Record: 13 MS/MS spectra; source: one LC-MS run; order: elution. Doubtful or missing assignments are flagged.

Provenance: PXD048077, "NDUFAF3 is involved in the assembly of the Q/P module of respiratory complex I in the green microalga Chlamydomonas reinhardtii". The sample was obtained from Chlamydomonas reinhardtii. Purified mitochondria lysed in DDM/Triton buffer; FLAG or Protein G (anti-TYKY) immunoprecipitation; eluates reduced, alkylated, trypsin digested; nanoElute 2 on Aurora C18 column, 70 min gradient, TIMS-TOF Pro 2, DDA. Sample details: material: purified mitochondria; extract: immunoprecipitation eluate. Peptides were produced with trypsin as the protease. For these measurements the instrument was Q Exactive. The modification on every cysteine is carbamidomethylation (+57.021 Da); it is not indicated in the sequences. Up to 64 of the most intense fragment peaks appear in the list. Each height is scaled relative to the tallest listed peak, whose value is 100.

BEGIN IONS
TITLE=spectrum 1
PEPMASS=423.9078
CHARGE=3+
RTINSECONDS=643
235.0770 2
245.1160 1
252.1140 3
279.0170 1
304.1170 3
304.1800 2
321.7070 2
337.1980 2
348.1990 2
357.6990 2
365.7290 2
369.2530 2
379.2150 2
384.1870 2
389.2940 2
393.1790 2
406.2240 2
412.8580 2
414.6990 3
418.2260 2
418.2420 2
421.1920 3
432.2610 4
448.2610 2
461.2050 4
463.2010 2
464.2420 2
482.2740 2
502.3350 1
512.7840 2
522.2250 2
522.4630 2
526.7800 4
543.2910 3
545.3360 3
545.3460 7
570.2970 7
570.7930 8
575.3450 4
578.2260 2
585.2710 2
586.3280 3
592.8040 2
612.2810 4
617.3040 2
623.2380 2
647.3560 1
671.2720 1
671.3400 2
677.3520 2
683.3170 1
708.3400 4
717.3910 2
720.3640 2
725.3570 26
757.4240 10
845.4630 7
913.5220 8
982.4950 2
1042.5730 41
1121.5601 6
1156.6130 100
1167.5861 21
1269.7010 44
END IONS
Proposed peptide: LNERPDLKER
Est. probability: 80%
Alternatives: none in contention
Annotated peaks: 379.2150 -> y6^2+; 418.2260 -> prec-17^3+; 432.2610 -> y3; 448.2610 -> y7-18^2+; 482.2740 -> int. RPDL; 512.7840 -> y8-18^2+; 545.3360 -> y4; 570.2970 -> y9-17^2+; 708.3400 -> b6-17; 725.3570 -> b6; 757.4240 -> y6; 913.5220 -> y7; 1042.5730 -> y8; 1156.6130 -> y9; 1269.7010 -> prec

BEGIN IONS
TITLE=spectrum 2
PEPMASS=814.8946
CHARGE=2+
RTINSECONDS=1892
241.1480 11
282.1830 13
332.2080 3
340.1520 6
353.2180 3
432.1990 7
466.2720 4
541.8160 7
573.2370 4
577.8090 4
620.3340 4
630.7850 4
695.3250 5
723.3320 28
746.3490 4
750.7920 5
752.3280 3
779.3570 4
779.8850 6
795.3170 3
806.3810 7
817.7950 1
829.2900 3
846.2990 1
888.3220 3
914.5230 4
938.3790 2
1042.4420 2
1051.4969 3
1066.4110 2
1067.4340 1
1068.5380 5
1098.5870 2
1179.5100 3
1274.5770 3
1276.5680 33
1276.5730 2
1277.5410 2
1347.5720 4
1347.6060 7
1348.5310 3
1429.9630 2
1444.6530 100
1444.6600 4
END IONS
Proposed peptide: no peptide assigned

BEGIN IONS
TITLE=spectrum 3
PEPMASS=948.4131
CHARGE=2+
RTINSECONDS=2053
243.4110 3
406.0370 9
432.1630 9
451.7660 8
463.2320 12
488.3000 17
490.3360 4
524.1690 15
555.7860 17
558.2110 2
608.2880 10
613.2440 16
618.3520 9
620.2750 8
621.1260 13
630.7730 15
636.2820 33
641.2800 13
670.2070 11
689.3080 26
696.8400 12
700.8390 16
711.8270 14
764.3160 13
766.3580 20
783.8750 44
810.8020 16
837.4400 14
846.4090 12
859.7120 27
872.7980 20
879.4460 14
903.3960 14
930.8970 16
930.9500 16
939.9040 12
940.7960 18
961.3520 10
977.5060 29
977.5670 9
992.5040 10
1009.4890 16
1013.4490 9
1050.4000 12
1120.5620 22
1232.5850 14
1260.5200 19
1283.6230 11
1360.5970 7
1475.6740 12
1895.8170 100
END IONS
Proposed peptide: M(ox)QFNVPIAGHGDCYDR
Est. probability: 60%
Alternatives: none in contention
Annotated peaks: 608.2880 -> a5; 613.2440 -> y4; 630.7730 -> y11^2+; 636.2820 -> b5; 846.4090 -> b7; 939.9040 -> prec-17^2+; 961.3520 -> y8-18; 1050.4000 -> y9; 1260.5200 -> y11; 1895.8170 -> prec

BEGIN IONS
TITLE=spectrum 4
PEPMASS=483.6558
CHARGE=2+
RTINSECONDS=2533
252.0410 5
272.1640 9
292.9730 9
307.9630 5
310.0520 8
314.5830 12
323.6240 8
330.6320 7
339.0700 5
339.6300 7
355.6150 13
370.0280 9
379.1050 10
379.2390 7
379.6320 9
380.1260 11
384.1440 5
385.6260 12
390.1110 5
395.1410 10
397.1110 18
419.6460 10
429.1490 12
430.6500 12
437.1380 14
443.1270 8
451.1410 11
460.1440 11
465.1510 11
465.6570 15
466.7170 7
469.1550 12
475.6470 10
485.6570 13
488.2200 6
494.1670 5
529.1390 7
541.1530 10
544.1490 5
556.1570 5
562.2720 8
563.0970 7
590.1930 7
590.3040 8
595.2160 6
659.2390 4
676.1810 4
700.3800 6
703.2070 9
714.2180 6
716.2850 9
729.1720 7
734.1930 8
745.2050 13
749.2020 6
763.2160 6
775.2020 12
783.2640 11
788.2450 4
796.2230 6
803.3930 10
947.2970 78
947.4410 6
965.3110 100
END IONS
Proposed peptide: unknown

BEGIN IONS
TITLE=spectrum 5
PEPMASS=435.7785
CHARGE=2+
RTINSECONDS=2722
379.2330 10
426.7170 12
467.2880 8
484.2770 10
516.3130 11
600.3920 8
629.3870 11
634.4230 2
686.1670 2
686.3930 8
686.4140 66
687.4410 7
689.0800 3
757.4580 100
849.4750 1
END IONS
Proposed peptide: IAGLEVLR
Est. probability: 90%
Alternatives: none in contention
Theoretical neutral mass: 869.5335 Da | Precursor error: +10.3 ppm
Annotated peaks: 379.2330 -> y7^2+; 484.2770 -> b5; 516.3130 -> y4; 629.3870 -> y5; 686.4140 -> y6; 757.4580 -> y7

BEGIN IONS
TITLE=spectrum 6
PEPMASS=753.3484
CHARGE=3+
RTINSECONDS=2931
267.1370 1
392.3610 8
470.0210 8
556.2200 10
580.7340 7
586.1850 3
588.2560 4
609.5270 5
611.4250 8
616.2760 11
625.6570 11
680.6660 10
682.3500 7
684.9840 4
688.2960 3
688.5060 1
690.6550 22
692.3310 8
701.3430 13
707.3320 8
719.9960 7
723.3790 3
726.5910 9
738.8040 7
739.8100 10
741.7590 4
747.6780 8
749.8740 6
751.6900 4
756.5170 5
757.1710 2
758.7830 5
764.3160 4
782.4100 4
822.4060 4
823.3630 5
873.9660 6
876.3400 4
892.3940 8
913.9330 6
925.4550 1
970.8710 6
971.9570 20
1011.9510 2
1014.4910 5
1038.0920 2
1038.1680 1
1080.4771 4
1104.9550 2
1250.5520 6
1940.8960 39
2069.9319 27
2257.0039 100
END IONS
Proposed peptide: unknown

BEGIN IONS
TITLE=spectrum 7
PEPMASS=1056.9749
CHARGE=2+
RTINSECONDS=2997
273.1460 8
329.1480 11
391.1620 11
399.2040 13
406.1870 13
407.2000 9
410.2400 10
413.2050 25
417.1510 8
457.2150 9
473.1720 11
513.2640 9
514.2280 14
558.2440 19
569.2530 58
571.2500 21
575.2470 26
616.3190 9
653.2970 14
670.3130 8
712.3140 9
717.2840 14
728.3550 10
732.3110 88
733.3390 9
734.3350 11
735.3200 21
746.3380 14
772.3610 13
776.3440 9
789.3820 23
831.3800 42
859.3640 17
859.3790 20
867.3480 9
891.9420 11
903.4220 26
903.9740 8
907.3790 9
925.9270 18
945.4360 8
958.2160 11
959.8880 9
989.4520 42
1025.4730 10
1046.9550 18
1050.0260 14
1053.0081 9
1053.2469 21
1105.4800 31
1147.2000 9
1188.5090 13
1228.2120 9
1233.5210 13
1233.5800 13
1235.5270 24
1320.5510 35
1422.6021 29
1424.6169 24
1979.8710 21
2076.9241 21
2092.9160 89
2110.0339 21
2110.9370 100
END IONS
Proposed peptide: not identified

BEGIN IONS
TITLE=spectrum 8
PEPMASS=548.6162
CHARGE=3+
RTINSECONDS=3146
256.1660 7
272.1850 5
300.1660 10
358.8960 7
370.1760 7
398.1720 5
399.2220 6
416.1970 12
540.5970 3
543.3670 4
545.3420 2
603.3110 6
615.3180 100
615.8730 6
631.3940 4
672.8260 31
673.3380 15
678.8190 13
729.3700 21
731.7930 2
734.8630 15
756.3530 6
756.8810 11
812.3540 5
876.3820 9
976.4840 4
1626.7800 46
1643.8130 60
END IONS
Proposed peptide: WLDPRPEFEEVAR
Est. probability: 90%
Alternatives: none in contention
Theoretical neutral mass: 1642.8104 Da | Precursor error: +10.0 ppm
Annotated peaks: 300.1660 -> b2; 603.3110 -> y5; 615.3180 -> y10^2+; 672.8260 -> y11^2+; 729.3700 -> y12^2+; 976.4840 -> y8; 1643.8130 -> prec

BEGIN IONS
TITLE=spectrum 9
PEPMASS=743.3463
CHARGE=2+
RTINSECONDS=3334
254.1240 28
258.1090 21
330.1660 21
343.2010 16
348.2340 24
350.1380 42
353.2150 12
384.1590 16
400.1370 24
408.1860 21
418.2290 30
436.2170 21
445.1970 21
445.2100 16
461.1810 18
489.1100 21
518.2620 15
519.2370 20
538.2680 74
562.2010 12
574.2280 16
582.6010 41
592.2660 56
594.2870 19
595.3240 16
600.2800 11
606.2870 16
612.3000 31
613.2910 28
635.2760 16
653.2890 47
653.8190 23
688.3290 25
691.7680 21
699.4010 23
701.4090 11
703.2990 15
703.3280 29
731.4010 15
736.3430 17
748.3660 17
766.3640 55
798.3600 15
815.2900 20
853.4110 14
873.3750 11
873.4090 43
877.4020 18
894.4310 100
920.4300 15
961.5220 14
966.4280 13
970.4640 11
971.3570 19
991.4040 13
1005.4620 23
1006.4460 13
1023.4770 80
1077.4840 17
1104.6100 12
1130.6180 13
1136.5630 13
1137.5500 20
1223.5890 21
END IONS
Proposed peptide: unknown

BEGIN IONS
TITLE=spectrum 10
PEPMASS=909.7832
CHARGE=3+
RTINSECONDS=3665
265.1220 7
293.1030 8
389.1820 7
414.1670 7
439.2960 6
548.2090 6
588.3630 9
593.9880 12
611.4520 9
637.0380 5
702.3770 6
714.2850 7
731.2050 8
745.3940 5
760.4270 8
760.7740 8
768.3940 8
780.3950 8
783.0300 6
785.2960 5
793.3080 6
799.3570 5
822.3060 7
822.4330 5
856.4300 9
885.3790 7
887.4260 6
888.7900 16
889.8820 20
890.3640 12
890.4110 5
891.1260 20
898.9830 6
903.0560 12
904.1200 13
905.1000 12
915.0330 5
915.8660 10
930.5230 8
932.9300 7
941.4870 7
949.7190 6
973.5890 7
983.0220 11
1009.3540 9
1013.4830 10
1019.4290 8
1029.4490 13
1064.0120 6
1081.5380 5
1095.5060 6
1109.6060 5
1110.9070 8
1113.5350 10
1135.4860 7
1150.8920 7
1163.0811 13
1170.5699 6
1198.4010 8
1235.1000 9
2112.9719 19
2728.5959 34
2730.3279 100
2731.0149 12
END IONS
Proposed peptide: MKELLSMEEM(ox)NTKDTSLDQLLNK
Est. probability: 60%
Alternatives: MKELLSM(ox)EEMNTKDTSLDQLLNK, 30%
These differ only in where the modification sits.
Annotated peaks under the best match: 389.1820 -> b3; 702.3770 -> b6; 745.3940 -> y13^2+; 890.4110 -> b15-18^2+; 904.1200 -> prec-17^3+; 930.5230 -> y8; 1013.4830 -> y17^2+; 1081.5380 -> y19-64^2+; 1113.5350 -> y19^2+; 2112.9719 -> b18

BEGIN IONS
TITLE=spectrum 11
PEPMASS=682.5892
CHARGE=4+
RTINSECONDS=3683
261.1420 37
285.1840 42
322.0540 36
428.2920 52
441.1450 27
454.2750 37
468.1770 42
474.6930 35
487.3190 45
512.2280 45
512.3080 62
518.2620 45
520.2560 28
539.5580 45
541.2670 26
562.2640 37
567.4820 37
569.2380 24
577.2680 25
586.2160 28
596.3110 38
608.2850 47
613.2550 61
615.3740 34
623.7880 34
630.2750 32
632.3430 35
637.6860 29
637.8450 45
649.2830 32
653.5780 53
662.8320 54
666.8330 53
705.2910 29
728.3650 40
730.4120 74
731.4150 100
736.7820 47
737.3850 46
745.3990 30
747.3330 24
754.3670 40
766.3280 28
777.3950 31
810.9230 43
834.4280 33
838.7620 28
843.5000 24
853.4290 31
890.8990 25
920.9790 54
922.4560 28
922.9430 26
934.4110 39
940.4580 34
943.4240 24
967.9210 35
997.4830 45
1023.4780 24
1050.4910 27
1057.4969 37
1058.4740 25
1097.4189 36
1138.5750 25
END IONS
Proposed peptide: M(ox)KELLSMEEMNTKDTSLDQLLNK
Est. probability: 85%
Alternatives: none in contention
Theoretical neutral mass: 2726.3177 Da | Precursor error: +3.7 ppm
Annotated peaks: 487.3190 -> y4; 518.2620 -> b4; 615.3740 -> y5; 637.8450 -> y11^2+; 730.4120 -> y6; 745.3990 -> y13^2+; 810.9230 -> y14^2+; 843.5000 -> y7; 890.8990 -> b15-17^2+; 934.4110 -> b16-17^2+

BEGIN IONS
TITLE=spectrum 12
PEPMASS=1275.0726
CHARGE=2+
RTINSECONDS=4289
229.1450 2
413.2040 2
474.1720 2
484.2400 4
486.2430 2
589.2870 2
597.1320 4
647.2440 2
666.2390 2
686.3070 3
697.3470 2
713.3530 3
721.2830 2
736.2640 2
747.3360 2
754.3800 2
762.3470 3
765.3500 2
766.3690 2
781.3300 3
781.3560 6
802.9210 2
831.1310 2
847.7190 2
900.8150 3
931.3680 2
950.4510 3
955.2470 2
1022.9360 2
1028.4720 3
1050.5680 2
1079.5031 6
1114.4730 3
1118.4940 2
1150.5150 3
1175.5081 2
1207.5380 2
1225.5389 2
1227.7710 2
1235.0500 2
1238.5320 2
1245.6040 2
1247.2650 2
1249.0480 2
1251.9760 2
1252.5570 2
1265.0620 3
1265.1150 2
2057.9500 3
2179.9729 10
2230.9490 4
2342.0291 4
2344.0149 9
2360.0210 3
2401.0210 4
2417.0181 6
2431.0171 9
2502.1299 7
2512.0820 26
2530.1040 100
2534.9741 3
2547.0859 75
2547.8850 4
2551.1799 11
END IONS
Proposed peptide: none found

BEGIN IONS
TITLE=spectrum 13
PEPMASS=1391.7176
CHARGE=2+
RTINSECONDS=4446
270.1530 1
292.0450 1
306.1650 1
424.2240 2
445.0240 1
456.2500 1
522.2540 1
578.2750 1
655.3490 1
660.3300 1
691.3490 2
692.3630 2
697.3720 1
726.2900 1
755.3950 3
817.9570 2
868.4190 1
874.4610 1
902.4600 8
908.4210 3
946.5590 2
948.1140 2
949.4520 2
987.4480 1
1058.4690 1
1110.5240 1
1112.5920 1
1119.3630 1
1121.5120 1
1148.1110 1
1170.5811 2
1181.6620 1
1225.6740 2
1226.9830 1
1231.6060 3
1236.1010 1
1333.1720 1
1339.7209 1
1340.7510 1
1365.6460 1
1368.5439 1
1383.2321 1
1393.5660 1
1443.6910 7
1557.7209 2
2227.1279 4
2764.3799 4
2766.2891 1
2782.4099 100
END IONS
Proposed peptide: VTLENPTFPIINPDPNITDAVTNMR
Est. probability: 90%
Alternatives: none in contention
Theoretical neutral mass: 2781.4007 Da | Precursor error: +7.2 ppm
Annotated peaks: 306.1650 -> y2; 691.3490 -> y6; 755.3950 -> b7; 874.4610 -> a8; 902.4600 -> b8; 1112.5920 -> b10; 1170.5811 -> y21^2+; 1225.6740 -> b11; 1231.6060 -> y11; 1333.1720 -> y24-18^2+; 1339.7209 -> b12; 1443.6910 -> y13; 1557.7209 -> y14; 2782.4099 -> prec